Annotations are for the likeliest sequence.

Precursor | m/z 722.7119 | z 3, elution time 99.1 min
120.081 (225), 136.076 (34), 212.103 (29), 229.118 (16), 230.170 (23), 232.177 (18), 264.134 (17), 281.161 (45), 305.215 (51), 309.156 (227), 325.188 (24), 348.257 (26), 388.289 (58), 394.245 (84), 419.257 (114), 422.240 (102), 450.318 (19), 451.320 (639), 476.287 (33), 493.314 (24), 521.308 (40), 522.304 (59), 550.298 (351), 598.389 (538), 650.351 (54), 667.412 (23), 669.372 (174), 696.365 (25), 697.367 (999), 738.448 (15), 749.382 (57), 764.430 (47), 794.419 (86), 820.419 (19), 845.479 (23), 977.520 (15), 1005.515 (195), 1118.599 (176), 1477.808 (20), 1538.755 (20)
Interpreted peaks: imm(F) at 120.081, int PN at 212.103, int VE at 229.118, cleaved tag at 305.215, int PPN at 309.156, int PNL at 325.188, b1+ at 419.257, int PPNL at 422.240, y1+ at 451.320, int PPNLV at 521.308, a2+ at 522.304, b2+ at 550.298, y2+ at 598.389, int PPNLVE at 650.351, a3+ at 669.372, b3+ at 697.367, y3+ at 749.382, b4+ at 794.419, y4+ at 820.419, a6+ at 977.520, b6+ at 1005.515, b7+ at 1118.599
Matches:
1. (+304.21)-NMFPPNLVEAC(+47.98)FK(+304.21): strong
Precursor error: -0.3 ppm
Measured neutral mass: 2165.114 Da

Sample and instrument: The sample is from Rattus norvegicus. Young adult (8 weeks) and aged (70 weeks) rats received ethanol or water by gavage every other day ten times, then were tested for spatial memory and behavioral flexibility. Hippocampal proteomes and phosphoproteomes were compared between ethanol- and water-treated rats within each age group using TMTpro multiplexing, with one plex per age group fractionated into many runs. Conditions of this sample: material: hippocampus; time: aged (70 weeks old at start); tmt mix: ethanol gavage and water gavage rats; fraction: 8. Protease for the digest: trypsin. Data were collected on Q Exactive HF.